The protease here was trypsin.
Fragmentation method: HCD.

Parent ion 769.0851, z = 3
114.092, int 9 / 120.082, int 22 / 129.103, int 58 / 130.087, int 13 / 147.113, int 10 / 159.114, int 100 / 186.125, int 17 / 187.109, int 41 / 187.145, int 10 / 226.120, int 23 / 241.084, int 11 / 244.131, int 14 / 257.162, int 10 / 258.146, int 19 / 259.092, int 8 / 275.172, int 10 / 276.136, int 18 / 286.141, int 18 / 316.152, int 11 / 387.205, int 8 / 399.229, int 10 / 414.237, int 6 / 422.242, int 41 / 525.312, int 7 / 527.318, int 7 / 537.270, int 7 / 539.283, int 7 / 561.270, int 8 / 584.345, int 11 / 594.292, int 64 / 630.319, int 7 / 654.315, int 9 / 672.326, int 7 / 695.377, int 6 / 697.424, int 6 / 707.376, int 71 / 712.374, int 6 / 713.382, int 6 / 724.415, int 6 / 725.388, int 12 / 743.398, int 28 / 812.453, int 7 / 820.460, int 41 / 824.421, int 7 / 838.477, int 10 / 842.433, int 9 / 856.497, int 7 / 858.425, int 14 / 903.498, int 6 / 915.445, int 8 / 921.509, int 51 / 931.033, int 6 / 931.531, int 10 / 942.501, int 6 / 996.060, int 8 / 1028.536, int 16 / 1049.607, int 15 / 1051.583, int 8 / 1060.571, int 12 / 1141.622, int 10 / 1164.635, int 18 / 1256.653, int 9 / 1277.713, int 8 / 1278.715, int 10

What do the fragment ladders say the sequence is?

With m/z 769.0851 and charge 3+, the precursor has a neutral mass of 2304.233 Da.

The y series is read from the C-terminus and starts from water plus a proton (19.018):
y1 147.113: +128.095 = K
y2 275.172: +128.059 = Q
y3 422.242: +147.070 = F
y4 537.270: +115.028 = D
y5 594.292: +57.022 = G
y6 707.376: +113.084 = L/I
y7 820.460: +113.084 = L/I
y8 921.509: +101.049 = T
y9 1049.607: +128.098 = K
y10 1164.635: +115.028 = D
y11 1277.713: +113.078 = L/I
Intact peptide (MH+) less the final y ion: 1027.53 = an open gap

b series read N-terminus first; origin at a proton (1.007):
b2 187.109: +186.102 = possibly S + V (order not shown)
b3 316.152: +129.043 = E
b? 630.319: +314.167 = possibly K + W (order not shown)
b? 743.398: +113.079 = L/I
b? 858.425: +115.027 = D
b? 915.445: +57.020 = G
b? 1028.536: +113.091 = L/I
b? 1141.622: +113.086 = L/I
b? 1256.653: +115.031 = D

Putting the steps together: <186.102>E<314.167>LDGLLDKTLLGDFQK. This is not a full sequence. L is written for L/I.

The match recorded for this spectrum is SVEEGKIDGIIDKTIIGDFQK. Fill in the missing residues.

Gap 186.102 -> SV (186.100)
Gap 314.167 -> EGK (314.159)
Calculated mass 2304.221 Da; observed 2304.233 Da.

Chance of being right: 99%
Marked peaks: [(159.114, "a2+"), (707.376, "y6+"), (594.292, "y5+"), (129.103, "y1-H2O+"), (921.509, "y8+"), (820.460, "y7+"), (422.242, "y3+"), (187.109, "b2+"), (743.398, "b7+"), (120.082, "F immonium"), (258.146, "y2-NH3+"), (286.141, "int(IDG)"), (1164.635, "y10+"), (276.136, "int(FQ)"), (186.125, "int(GK)"), (1028.536, "b10+"), (1049.607, "y9+"), (858.425, "b8+"), (244.131, "int(DK)"), (130.087, "y1-NH3+"), (725.388, "b7-H2O+"), (316.152, "b3+"), (241.084, "int(EE-H2O)"), (275.172, "y2+"), (147.113, "y1+"), (838.477, "y15++"), (1141.622, "b11+"), (257.162, "y2-H2O+"), (399.229, "int(IDGI)"), (931.531, "y17++ M+1"), (1278.715, "y11+ M+1"), (1256.653, "b12+"), (915.445, "b9+"), (259.092, "int(EE)"), (1277.713, "y11+"), (525.312, "y9++"), (630.319, "b6+"), (537.270, "y4+"), (903.498, "y8-H2O+"), (414.237, "int(GKID)"), (942.501, "b18++"), (931.033, "y17++"), (724.415, "y13++")]